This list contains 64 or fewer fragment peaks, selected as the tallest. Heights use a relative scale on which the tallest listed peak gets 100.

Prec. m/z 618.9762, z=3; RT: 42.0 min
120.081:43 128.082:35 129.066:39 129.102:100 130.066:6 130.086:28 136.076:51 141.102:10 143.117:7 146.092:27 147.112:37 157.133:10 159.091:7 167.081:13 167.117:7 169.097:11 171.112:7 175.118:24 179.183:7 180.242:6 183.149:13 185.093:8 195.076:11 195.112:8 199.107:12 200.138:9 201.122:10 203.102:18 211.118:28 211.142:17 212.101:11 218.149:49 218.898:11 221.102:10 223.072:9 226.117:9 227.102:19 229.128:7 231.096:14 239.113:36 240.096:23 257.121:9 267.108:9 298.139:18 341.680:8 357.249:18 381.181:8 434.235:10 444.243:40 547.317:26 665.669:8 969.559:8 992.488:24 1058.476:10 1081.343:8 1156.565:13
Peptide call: QQPPWRQPTEYPEAK
Conf.: 0.90
Other possibilities: none close
PTMs: none; Molecular formula: C84H123N23O25; Monoisotopic mass: 1853.9060 Da; Intensity explained: 42%; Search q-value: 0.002; Neutral mass: 1853.907 Da; Residues whose order the peaks leave open: P3-Y11, P12-E13
Assignments: y1 at 147.112, y2 at 218.149, y4 at 444.243, b2 at 257.121, y1-H2O at 129.102, y1-NH3 at 130.086, y2-H2O at 200.138, y2-NH3 at 201.122, b2-H2O at 239.113, b2-NH3 at 240.096, a2 at 229.128, int(PEA) at 298.139, immonium Y at 136.076, immonium W at 159.091

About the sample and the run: Sample details: material: conidial surface peptides (trypsin shaving); medium: potato dextrose agar. Digestion of the proteins employed trypsin. Acquisition was done on Q Exactive HF.